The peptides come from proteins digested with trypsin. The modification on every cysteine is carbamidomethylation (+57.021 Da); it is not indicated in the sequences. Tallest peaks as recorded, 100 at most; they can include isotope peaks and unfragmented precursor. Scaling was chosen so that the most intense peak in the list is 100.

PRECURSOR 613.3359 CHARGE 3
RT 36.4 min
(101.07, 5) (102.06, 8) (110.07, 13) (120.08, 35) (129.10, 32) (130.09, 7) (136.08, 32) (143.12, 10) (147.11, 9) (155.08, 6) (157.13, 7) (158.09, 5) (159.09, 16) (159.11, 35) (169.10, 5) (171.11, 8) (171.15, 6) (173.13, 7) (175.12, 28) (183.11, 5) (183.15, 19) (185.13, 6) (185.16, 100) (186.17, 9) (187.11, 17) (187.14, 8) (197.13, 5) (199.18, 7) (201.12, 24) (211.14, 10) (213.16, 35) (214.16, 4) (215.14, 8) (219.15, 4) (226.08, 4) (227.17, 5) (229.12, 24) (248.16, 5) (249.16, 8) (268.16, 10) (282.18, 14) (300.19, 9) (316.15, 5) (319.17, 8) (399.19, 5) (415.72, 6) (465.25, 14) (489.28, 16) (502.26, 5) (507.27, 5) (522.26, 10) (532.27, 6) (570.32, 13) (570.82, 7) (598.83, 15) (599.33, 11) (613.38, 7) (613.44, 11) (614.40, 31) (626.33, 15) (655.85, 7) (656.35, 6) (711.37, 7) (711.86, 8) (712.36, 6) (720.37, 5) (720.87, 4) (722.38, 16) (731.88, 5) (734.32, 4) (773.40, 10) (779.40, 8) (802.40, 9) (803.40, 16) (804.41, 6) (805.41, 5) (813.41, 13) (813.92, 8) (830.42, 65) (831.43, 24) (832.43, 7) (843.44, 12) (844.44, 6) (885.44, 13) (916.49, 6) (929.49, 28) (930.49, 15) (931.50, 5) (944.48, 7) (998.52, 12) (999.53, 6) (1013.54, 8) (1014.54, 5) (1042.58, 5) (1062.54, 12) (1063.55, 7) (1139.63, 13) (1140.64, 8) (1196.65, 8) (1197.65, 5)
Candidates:
- LVSVENGPIVGFHGIGSR [high]
Modified residues: none | Formula: C82H132N24O24 | Precursor mass error: +0.7 ppm | Intensity explained: 63% | Precursor neutral mass: 1836.986 Da
Labelled peaks:
* 102.06 = immonium E
* 110.07 = immonium H
* 120.08 = immonium F
* 143.12 = internal GI-CO
* 155.08 = internal GP
* 158.09 = y1-NH3
* 159.11 = internal VS-CO
* 169.10 = internal VS-H2O
* 171.11 = internal GI
* 175.12 = y1
* 183.15 = internal PI-CO
* 185.16 = a2
* 186.17 = a2 isotope
* 187.11 = internal VS
* 201.12 = internal VE-CO
* 211.14 = internal PI
* 213.16 = b2
* 214.16 = b2 isotope
* 229.12 = internal VE
* 268.16 = internal GPI
* 282.18 = b3-H2O
* 300.19 = b3
* 316.15 = internal SVE
* 319.17 = y3
* 415.72 = y8^2
* 465.25 = y9^2
* 489.28 = y5
* 570.32 = y11^2
* 570.82 = y11^2 isotope
* 598.83 = y12^2
* 599.33 = y12^2 isotope
* 626.33 = y6
* 655.85 = y13^2
* 656.35 = y13^2 isotope
* 711.37 = y14-H2O^2
* 711.86 = y14-NH3^2
* 712.36 = y14-NH3^2 isotope
* 720.37 = y14^2
* 720.87 = y14^2 isotope
* 773.40 = y7
* 830.42 = y8
* 831.43 = y8 isotope
* 832.43 = y8 2nd isotope
* 929.49 = y9
* 930.49 = y9 isotope
* 931.50 = y9 2nd isotope
* 1042.58 = y10
* 1139.63 = y11
* 1140.64 = y11 isotope
* 1196.65 = y12
* 1197.65 = y12 isotope